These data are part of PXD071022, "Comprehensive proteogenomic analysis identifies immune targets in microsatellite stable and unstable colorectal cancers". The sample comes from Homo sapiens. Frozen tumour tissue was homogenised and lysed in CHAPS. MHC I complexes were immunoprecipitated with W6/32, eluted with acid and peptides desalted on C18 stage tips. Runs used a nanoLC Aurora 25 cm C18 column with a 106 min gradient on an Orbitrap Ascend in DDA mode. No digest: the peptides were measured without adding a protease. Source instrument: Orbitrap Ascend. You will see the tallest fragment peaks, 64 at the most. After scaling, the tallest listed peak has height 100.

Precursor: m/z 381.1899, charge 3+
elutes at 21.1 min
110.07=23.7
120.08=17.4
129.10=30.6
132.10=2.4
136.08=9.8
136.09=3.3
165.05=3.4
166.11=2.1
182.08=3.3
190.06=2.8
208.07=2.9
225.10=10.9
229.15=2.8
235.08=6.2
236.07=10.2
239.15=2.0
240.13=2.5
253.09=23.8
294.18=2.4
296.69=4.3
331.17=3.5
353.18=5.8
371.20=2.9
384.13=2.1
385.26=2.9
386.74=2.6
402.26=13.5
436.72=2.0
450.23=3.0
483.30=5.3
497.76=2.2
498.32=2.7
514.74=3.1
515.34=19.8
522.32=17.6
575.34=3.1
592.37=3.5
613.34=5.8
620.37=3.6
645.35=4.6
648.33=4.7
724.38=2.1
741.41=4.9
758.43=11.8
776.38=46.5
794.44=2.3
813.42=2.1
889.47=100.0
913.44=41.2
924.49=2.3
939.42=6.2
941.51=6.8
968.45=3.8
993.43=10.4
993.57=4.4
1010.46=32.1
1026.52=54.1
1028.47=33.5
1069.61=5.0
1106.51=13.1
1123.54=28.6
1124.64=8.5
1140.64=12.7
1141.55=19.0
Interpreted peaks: 132.10 is y1 +L, 515.34 is y4 +RRA, 758.43 is y6 +QD, 889.47 is y7 +M, 1026.52 is y8 +H, 253.09 is b2 +DH, 384.13 is b3 +M, 939.42 is b7, 1010.46 is b8 +A, 498.32 is y4-17, 613.34 is y5-17, 741.41 is y6-17, 371.20 is y6-17^2, 436.72 is y7-17^2, 235.08 is b2-18, 993.43 is b8-17, 225.10 is a2, 1141.55 is p, 110.07 is Imm-H
Suggested sequence: DHMQDRRAL
Match probability: 0.99
Elemental formula: C45H76N18O15S | Calculated mass: 1140.5458 Da | Mass error: +1.8 ppm | Intensity explained: 47% | Bonds covered: 6 of 8 | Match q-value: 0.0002 | Protein match: Breast cancer anti-estrogen resistance protein 3 (BCAR3, O75815) | Precursor neutral mass: 1140.548 Da | Order not fixed by the main ion series: Q4-D5